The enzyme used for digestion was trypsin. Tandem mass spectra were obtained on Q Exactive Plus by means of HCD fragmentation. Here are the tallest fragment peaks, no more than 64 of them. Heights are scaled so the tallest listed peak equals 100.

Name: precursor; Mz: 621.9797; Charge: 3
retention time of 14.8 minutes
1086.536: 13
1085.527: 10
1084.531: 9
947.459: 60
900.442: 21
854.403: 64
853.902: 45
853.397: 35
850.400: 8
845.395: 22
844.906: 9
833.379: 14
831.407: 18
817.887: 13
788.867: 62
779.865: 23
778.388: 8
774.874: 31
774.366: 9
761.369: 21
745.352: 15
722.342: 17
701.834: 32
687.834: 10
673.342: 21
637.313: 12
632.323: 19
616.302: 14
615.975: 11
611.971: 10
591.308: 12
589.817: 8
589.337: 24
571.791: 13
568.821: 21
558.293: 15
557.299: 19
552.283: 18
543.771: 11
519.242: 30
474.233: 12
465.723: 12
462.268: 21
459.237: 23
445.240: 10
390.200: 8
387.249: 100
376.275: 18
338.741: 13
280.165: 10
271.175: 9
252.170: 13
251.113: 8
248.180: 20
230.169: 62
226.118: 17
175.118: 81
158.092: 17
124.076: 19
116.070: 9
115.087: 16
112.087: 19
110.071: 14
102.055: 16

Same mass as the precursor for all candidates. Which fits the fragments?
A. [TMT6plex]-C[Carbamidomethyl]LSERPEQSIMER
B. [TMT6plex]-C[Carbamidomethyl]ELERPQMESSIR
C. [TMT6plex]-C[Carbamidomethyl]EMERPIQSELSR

B ([TMT6plex]-C[Carbamidomethyl]ELERPQMESSIR).

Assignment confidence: very high, 99%
Matched peaks: 102.06 Imm-E; 112.09 Imm-R-NH3; 158.09 y1-NH3; 175.12 y1; 226.12 internal PQ; 230.17 intact tag; 271.18 y2-NH3; 390.20 b1; 445.24 y4-NH3; 459.24 b5^2; 462.27 y4; 465.72 y8-NH3^2; 474.23 y8^2; 519.24 b2; 543.77 y9-NH3^2; 552.28 y9^2; 571.79 b7^2; 591.31 y5; 615.98 p-H2O^3; 616.30 p-NH3^3; 632.32 b3; 637.31 b8^2; 673.34 y11^2; 701.83 b9^2; 722.34 y6; 745.35 b10^2; 761.37 b4; 779.87 b11-H2O^2; 788.87 b11^2; 833.38 y7-NH3; 850.40 y7; 900.44 b5-NH3; 947.46 y8; 1086.54 y9-NH3